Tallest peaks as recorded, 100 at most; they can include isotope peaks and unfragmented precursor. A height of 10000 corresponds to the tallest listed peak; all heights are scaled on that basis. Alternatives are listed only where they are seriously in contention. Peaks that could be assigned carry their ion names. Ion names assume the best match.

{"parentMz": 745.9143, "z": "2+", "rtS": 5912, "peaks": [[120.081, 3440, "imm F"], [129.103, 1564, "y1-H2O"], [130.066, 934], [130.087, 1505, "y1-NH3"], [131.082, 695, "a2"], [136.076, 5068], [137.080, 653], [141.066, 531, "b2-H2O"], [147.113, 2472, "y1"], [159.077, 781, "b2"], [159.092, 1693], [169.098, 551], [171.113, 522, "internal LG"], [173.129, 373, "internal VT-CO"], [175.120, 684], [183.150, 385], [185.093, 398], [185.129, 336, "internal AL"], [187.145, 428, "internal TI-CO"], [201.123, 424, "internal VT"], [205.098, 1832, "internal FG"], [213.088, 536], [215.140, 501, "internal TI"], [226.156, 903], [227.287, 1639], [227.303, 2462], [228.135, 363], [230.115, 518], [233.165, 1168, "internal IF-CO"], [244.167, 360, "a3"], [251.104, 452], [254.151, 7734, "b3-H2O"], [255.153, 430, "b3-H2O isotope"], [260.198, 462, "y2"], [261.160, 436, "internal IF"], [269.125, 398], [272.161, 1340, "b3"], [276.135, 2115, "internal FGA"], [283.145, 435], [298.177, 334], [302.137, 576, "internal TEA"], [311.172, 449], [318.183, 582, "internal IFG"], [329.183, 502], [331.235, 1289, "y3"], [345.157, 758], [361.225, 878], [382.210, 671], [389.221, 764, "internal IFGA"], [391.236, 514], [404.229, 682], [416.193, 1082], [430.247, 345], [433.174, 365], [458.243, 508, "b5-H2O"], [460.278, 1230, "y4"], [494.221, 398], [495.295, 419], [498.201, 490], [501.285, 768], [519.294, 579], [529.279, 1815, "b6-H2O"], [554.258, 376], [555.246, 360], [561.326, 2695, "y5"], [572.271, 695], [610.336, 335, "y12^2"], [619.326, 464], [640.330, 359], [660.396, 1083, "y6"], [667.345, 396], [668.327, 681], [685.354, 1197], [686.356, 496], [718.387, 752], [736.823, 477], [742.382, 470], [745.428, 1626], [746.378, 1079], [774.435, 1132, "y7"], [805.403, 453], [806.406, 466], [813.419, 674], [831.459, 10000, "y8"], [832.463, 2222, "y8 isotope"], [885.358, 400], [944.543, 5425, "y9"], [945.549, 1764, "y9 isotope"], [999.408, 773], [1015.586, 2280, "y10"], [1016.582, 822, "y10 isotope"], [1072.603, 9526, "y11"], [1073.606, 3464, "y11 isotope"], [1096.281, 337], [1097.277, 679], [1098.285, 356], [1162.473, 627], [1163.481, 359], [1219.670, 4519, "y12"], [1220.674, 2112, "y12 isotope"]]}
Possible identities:
- GTIFGALGNVTEAIK 99%
Calculated mass: 1489.8140 Da
Matched intensity: 67%
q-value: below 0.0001
Neutral mass: 1489.814 Da

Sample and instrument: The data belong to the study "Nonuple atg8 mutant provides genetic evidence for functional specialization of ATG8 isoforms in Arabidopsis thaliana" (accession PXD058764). Taxon: Arabidopsis thaliana. Conditions of this sample: strain: Col-0; material: seedlings, 7-day-old; extract: streptavidin pull-down of biotinylated proteins, on-bead trypsin digest. Proteolysis was carried out with trypsin. Instrument: Orbitrap Exploris 480 (fragmentation by HCD).